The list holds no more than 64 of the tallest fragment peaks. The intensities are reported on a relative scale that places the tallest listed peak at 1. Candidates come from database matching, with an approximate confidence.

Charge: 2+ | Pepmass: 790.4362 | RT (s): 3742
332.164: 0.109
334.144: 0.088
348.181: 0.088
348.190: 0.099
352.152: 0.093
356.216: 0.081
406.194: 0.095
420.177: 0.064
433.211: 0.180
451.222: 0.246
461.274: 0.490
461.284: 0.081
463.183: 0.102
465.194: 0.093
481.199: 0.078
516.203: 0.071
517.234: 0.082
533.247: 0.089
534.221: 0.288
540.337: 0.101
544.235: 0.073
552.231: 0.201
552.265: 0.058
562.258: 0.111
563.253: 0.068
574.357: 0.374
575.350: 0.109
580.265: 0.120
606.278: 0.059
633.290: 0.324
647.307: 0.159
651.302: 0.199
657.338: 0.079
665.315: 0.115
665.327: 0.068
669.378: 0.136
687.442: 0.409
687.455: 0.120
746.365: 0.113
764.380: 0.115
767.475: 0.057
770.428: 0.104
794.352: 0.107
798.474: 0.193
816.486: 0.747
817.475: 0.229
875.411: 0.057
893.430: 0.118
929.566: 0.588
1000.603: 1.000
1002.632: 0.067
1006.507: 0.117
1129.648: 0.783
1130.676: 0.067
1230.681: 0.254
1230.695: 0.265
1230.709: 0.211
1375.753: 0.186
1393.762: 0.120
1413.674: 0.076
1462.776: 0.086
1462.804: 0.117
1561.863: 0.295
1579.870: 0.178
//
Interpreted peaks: 348.190 = y3+ | 461.274 = y4+ | 574.357 = y5+ | 687.442 = y6+ | 816.486 = y7+ | 929.566 = y8+ | 1000.603 = y9+ | 1129.648 = y10+ | 1230.695 = y11+ | 1393.762 = y12+ | 451.222 = b4+ | 580.265 = b5+ | 651.302 = b6+ | 764.380 = b7+ | 893.430 = b8+ | 1006.507 = b9+ | 798.474 = y7-H2O+ | 1375.753 = y12-H2O+ | 1462.776 = y13-H2O+ | 332.164 = b3-H2O+ | 433.211 = b4-H2O+ | 562.258 = b5-H2O+ | 633.290 = b6-H2O+ | 746.365 = b7-H2O+ | 875.411 = b8-H2O+ | 552.265 = a5+ | 1579.870 = parent+ | 334.144 = internal-SYT-H2O | 352.152 = internal-SYT | 356.216 = internal-IEI
Ranking:
* VSYTEAIEILLNSK	99%
Mods: none
Mass error: +4.7 ppm
Cleavages seen: 10 of 13
Protein: Asparagine--tRNA ligase (asnS, A0A3M7TF71)
Residues: 322-335
Protein's organism: Chryseobacterium nematophagum
Measured neutral mass: 1578.858 Da
Order not shown by the fragments: V1-S2, N12-K14

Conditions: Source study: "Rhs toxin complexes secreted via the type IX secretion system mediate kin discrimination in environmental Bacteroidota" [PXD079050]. The sample originates from Chryseobacterium nematophagum. The sample: material: culture supernatant (secreted proteins); time: overnight culture; extract: TCA precipitation. The digesting enzyme was trypsin. The spectra were recorded on timsTOF HT.